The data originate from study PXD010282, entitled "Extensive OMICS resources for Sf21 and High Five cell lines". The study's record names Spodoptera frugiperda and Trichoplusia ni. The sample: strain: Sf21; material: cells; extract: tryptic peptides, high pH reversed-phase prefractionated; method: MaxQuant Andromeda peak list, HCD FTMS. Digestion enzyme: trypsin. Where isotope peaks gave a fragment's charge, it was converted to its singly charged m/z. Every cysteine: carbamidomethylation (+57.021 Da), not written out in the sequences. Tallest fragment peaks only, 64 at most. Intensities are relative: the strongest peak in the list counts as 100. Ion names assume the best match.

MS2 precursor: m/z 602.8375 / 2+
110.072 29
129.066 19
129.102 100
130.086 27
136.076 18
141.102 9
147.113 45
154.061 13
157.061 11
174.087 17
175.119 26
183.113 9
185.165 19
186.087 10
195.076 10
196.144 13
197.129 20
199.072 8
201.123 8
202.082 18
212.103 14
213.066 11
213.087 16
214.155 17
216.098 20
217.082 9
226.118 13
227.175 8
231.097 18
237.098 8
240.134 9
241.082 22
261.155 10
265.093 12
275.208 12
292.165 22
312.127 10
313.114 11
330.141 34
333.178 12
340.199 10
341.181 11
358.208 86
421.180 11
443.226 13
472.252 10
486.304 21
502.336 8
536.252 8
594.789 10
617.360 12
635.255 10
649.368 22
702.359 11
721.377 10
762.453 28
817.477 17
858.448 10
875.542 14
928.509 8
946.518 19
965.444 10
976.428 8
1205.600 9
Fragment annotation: 147.113 y1, 261.155 y2, 358.208 y3, 486.304 y4, 649.368 y5, 762.453 y6, 875.542 y7, 202.082 b2, 330.141 b3, 443.226 b4, 129.102 y1-H2O, 130.086 y1-NH3, 340.199 y3-H2O, 341.181 y3-NH3, 312.127 b3-H2O, 313.114 b3-NH3, 174.087 a2, 136.076 Y immonium
Candidate: NSQLLYKPNK
Probability: 0.99
Modified residues: none
Molecular formula: C54H89N15O16
Theoretical neutral mass: 1203.6612 Da
Intensity explained: 46%
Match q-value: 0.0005
Measured neutral mass: 1203.660 Da
Order not fixed by the main ion series: N1-S2